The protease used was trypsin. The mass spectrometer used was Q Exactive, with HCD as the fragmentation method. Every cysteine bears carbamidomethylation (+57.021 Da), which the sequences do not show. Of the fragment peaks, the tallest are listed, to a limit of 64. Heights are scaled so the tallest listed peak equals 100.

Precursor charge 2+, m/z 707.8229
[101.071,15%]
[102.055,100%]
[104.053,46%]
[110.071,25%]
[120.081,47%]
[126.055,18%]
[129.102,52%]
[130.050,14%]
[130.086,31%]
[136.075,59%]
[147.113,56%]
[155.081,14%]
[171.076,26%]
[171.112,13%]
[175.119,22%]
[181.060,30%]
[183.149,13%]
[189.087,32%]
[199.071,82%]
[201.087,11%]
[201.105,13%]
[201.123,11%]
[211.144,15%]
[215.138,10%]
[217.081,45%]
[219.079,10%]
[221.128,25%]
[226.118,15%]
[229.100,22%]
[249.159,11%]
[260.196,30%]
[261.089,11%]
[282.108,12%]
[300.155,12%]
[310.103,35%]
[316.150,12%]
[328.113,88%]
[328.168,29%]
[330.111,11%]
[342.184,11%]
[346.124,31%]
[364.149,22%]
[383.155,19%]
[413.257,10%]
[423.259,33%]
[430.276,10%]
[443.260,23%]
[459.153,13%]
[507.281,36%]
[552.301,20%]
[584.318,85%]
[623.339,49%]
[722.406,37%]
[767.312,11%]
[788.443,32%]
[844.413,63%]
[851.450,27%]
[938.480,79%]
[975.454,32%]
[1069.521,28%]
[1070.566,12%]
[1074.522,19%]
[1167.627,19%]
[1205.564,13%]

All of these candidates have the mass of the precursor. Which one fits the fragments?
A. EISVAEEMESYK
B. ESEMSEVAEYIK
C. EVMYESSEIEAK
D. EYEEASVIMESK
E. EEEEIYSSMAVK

Candidate B: ESEMSEVAEYIK.

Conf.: 0.99
Interpreted peaks:
102.055	a1
328.113	b3-H2O
199.071	b2-H2O
938.480	y8
136.075	imm Y
147.113	y1
129.102	y1-H2O
623.339	y5
104.053	imm M
217.081	b2
722.406	y6
423.259	y3
189.087	a2
130.086	y1-NH3
346.124	b3
260.196	y2
1069.521	y9
851.450	y7
364.149	internal-AEY
552.301	y4
459.153	b4-H2O
171.112	internal-VA
300.155	internal-EVA
316.150	internal-SEV
261.089	internal-EM
201.087	internal-AE
219.079	internal-MS